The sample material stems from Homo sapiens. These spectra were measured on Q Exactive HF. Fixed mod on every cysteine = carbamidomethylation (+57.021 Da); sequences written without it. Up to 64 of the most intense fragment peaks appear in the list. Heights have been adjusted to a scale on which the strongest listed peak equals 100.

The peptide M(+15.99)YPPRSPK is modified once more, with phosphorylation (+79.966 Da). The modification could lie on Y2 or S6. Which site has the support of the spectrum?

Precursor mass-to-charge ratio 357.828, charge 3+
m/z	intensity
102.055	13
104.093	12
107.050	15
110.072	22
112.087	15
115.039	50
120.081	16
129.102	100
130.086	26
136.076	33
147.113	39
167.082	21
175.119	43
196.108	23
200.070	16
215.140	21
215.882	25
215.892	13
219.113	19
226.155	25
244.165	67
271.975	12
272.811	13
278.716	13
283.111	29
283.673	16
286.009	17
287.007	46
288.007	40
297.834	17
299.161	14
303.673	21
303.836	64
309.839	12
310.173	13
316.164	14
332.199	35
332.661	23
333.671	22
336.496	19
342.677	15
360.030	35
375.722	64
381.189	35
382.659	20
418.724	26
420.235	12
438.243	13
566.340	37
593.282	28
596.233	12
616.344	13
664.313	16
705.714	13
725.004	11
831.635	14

There is a fit between y5++ at 332.661, y6++ at 381.189 and y5 at 664.313 and S6, and none between y5++ at 332.661, y6++ at 381.189 and y5 at 664.313 and Y2. S6 bears the modification, and the peptide is M(+15.99)YPPRS(+79.97)PK.

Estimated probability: 0.99
Labelled peaks: 129.102 (y1-H2O), 244.165 (y2), 147.113 (y1), 566.340 (y5-H3PO4), 332.199 (y6-H3PO4++), 381.189 (y6++), 136.076 (immonium Y), 283.111 (a2), 130.086 (y1-NH3), 226.155 (y2-H2O), 332.661 (y5++), 336.496 (precursor-CH4SO+++), 664.313 (y5), 283.673 (y5-H3PO4++), 112.087 (immonium R-NH3)